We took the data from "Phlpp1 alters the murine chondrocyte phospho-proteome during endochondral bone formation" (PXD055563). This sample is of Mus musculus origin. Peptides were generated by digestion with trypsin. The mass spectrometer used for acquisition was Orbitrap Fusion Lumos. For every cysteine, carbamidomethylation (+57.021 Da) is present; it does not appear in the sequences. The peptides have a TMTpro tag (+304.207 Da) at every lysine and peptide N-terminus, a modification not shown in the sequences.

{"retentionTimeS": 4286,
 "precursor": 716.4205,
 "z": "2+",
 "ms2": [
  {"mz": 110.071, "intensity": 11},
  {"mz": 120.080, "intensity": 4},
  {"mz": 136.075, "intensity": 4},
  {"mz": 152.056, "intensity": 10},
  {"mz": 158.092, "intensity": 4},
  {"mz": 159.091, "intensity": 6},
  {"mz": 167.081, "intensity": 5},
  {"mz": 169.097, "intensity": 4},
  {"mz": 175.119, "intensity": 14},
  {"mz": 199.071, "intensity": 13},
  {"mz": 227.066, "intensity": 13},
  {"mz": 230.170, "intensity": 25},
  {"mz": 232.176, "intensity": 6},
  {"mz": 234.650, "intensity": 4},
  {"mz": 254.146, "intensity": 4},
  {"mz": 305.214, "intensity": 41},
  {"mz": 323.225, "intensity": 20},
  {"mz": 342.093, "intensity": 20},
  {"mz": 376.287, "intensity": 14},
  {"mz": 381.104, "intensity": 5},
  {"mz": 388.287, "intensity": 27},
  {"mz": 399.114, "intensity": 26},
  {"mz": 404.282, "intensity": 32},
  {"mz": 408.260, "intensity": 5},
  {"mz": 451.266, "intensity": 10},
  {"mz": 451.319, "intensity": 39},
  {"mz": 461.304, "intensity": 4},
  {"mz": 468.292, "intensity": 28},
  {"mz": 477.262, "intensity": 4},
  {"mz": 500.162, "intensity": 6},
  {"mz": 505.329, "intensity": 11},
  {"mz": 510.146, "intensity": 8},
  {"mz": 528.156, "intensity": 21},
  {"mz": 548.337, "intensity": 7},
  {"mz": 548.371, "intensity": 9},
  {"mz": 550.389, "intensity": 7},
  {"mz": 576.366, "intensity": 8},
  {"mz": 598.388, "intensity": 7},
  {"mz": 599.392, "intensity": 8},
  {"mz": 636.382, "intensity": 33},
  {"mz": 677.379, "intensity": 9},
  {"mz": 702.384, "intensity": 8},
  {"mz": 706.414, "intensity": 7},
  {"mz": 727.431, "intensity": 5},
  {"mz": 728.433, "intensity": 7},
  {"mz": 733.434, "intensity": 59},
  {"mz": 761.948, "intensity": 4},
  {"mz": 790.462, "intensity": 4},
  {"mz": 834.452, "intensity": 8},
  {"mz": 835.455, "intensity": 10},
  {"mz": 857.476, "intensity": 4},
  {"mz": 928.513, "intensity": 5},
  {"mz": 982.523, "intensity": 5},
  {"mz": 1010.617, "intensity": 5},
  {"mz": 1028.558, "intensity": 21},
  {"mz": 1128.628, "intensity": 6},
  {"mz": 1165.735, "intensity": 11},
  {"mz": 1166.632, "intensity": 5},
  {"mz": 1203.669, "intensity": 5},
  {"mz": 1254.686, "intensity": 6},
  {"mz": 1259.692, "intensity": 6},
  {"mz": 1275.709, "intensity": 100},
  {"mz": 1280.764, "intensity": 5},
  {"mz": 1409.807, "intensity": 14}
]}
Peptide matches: {"VTAEEFK": "firm, 99%"}
Monoisotopic mass: 1430.8266 Da
Share of listed intensity explained: 24%
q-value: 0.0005
Source protein: Peptidyl-prolyl cis-trans isomerase FKBP9 (Fkbp9, Q9Z247)
Measured neutral mass: 1430.826 Da
Residues whose order the peaks leave open: none
Assignments: 305.214 whole tag; 451.319 y(1); 404.282 b(1); 1028.558 y(6); 376.287 a(1); 505.329 b(2); 548.371 a(3); 576.366 b(3); 834.452 b(5); 598.388 y(2); 727.431 y(3); 120.080 imm(F)